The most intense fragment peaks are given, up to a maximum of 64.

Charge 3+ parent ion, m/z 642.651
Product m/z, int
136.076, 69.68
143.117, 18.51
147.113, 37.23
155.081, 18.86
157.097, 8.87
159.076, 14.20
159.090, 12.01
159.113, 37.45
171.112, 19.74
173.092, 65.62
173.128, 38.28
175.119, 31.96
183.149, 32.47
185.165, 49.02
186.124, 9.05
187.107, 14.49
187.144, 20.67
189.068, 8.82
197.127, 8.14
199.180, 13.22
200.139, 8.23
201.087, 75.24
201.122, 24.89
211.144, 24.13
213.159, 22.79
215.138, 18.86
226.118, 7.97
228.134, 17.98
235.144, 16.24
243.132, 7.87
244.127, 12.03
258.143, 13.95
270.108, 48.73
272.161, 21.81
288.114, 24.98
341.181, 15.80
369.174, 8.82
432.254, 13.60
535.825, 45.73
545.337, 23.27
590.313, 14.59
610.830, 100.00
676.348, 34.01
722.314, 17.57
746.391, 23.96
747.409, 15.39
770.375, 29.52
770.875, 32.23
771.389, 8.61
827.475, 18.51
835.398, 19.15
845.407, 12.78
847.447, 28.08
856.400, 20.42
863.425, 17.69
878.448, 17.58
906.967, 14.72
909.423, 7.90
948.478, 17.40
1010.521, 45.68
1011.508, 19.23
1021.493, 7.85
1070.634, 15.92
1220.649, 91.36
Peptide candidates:
  AESVGMMPIYTGVKGEEK 99%
Modifications: none; Formula: C83H136N20O28S2; Monoisotopic mass: 1924.9274 Da; Bonds covered: 10 of 17; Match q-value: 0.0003; Precursor neutral mass: 1924.931 Da; Order taken from the database: A1-E2, G5-M6, P8-I9, G12-V13, K14-E17
Annotation: [(610.830, "y11++"), (1220.649, "y11+"), (201.087, "b2+"), (136.076, "imm Y"), (173.092, "a2+"), (270.108, "b3-H2O+"), (1010.521, "y9+"), (159.113, "SV-CO internal"), (147.113, "y1+"), (676.348, "y12++"), (183.149, "PI-CO internal"), (770.875, "y14++ 13C"), (770.375, "y14++"), (847.447, "y8+"), (288.114, "b3+"), (211.144, "PI internal"), (746.391, "y7+"), (863.425, "y16++"), (590.313, "y5+"), (187.107, "SV internal"), (159.076, "TG internal"), (258.143, "y2-H2O+"), (244.127, "SVG internal"), (186.124, "KG internal"), (157.097, "VG internal"), (189.068, "GM internal"), (369.174, "b4-H2O+"), (226.118, "SVG-H2O internal")]

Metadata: Proteins were subjected to digestion with trypsin.